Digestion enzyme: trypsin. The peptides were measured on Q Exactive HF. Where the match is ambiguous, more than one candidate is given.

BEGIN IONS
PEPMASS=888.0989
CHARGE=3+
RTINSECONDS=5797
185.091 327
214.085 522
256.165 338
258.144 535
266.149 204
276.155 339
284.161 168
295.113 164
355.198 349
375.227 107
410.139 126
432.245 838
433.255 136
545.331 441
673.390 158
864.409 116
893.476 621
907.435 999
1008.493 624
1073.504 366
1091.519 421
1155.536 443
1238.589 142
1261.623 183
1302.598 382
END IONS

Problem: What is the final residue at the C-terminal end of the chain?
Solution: Residue: lysine (K).

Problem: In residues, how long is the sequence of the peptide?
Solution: A total of 25 residues.

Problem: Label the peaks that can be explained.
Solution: 276.155 [y2]; 375.227 [y3]; 432.245 [y4]; 545.331 [y5]; 673.390 [y6]; 893.476 [y8]; 1008.493 [y9]; 1155.536 [y10]; 1302.598 [y11]; 258.144 [b3]; 907.435 [b9]; 1091.519 [b11]; 1261.623 [b13]; 1073.504 [b11-H2O]; 185.091 [PS internal]; 266.149 [PSV-H2O internal]; 284.161 [PSV internal]; 295.113 [FM(ox) internal]; 355.198 [PSVA internal]; 410.139 [FM(ox)D internal]

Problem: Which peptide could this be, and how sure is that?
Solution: VGTFGGM(ox)QIPSVAVFM(ox)DGYQLGVEK (near certain, 99%)